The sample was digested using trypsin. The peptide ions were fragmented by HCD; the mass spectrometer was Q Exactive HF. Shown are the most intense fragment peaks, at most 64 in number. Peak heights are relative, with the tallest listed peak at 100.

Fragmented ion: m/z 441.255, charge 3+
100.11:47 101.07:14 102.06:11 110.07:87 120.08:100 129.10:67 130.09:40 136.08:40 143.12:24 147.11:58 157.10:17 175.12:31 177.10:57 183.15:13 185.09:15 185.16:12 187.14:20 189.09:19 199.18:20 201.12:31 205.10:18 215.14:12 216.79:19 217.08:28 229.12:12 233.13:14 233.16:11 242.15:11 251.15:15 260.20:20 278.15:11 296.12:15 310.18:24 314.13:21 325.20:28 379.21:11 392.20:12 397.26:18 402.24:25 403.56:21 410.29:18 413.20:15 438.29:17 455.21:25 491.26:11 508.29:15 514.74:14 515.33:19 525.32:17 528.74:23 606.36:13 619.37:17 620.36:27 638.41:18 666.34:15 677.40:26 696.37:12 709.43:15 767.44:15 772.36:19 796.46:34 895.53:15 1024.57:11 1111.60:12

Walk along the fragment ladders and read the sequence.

Precursor at m/z 441.255 and 3+, hence neutral mass 1320.743 Da.

y series, read from the C-terminus, starting from water plus a proton (19.018):
y1 147.11: +128.09 = K
y2 260.20: +113.09 = L/I
y3 397.26: +137.06 = H
y4 525.32: +128.06 = Q
y5 638.41: +113.09 = L/I
y6 709.43: +71.02 = A
y7 796.46: +87.03 = S
y8 895.53: +99.07 = V
y9 1024.57: +129.04 = E
y10 1111.60: +87.03 = S
Gap between the last y ion and the whole peptide (MH+): 210.15 = a gap that may be L/I + P (this step gives no order)

Result: [210.15]SEVSALQHLK, incomplete where a mass is shown. L is written for L/I.

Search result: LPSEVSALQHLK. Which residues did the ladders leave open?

Gap 210.15 -> LP (210.137)
Peptide mass: 1320.740 Da (calculated).

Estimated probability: 99%
Ion assignments: [(147.11, "y1"), (260.20, "y2"), (397.26, "y3"), (525.32, "y4"), (638.41, "y5"), (709.43, "y6"), (796.46, "y7"), (895.53, "y8"), (1024.57, "y9"), (1111.60, "y10"), (403.56, "y11^3+"), (129.10, "y1-18"), (130.09, "y1-17"), (508.29, "b5-18"), (666.34, "b7-18"), (183.15, "a2"), (296.12, "int(PSE-18)"), (314.13, "int(PSE)"), (379.21, "int(LQH)"), (413.20, "int(PSEV)"), (101.07, "imm Q"), (102.06, "imm E"), (110.07, "imm H")]